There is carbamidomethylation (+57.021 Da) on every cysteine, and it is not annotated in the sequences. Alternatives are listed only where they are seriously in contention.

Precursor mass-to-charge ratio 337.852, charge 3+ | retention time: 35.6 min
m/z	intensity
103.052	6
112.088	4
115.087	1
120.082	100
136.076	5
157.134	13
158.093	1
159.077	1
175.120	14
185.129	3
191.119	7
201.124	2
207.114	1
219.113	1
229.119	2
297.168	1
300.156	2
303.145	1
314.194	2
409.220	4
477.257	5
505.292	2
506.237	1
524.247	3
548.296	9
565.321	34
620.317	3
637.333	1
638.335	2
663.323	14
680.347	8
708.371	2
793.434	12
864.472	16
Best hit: FALDAYRR (very high, 98%)
Modifications: none
Elemental formula: C46H70N14O12
Matched intensity: 85%
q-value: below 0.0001
Observed mass: 1010.534 Da
Peak labels:
175.120 → y1 +R
565.321 → y4 +AYR
680.347 → y5 +D
793.434 → y6 +L
864.472 → y7 +A
219.113 → b2 +FA
158.093 → y1-NH3
314.194 → y2-NH3
477.257 → y3-NH3
548.296 → y4-NH3
191.119 → a2
157.134 → int AL-CO
185.129 → int AL
201.124 → int LD-CO
229.119 → int LD
300.156 → int ALD
506.237 → int DAYR
112.088 → imm(R-NH3)
120.082 → imm(F)
136.076 → imm(Y)

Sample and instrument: Recorded for this sample: material: cell pellet. The sample was digested using trypsin. Note that the instrument was Q Exactive.